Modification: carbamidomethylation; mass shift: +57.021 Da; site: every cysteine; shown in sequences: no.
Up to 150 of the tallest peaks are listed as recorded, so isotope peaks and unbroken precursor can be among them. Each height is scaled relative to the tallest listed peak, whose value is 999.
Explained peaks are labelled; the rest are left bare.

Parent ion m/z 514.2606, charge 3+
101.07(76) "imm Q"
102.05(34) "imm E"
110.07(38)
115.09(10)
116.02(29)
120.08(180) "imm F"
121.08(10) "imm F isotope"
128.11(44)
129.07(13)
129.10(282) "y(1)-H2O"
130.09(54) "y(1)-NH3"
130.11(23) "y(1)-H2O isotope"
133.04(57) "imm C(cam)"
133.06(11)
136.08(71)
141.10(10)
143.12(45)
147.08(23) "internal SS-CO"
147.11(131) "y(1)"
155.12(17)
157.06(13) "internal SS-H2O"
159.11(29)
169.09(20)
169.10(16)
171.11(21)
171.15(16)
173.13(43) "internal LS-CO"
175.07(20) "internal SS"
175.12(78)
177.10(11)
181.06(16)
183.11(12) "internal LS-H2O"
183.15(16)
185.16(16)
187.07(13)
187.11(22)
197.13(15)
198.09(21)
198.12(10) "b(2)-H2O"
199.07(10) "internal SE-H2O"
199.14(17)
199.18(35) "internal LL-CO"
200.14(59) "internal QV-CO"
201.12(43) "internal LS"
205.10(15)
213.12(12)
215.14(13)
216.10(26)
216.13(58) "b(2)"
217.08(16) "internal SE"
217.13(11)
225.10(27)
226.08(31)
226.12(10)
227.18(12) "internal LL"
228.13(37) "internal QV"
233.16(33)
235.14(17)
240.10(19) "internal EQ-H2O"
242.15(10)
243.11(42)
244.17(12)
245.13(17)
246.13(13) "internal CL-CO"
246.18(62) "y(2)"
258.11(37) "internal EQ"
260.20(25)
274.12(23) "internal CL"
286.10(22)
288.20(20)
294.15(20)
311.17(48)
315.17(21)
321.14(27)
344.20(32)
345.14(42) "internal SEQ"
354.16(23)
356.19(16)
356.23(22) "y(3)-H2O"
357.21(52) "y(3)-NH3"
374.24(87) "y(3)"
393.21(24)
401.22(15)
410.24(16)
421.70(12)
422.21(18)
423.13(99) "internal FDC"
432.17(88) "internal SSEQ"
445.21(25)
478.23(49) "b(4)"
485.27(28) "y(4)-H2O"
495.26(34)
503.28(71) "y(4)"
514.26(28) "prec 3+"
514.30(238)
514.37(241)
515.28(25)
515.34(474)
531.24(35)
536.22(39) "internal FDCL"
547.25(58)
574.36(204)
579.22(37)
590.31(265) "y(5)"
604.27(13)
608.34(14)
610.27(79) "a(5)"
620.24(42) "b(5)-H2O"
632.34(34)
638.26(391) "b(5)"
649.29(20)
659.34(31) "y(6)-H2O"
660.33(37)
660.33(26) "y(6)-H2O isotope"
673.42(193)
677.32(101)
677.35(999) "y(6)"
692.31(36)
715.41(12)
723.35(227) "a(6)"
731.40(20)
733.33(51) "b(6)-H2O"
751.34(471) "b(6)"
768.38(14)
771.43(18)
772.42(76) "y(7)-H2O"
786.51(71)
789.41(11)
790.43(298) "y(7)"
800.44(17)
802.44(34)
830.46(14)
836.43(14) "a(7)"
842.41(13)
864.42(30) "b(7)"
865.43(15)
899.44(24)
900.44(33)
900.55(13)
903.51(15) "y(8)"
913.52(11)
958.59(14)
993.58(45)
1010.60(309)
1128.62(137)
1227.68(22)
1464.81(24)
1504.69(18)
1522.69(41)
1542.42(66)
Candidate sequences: {"SKFDCLLSSEQVK": "high, 99%"}
Formula: C66H109N17O23S
Precursor mass error: -0.2 ppm
Explained intensity: 55%
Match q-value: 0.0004
Order taken from the database: S1-K2, F3-D4

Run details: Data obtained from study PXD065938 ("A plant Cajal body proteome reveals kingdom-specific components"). The sample was taken from Nicotiana benthamiana. Conditions of this sample: material: leaf nuclear fractions and isolated Cajal bodies; extract: fluorescence-activated sorted nuclei and particles, crosslink reversed; method: label-free, Orbitrap Exploris 480, top20 HCD; pooled peak list. The peptides result from digestion with trypsin. Note that fragments of known charge are reported as if singly charged.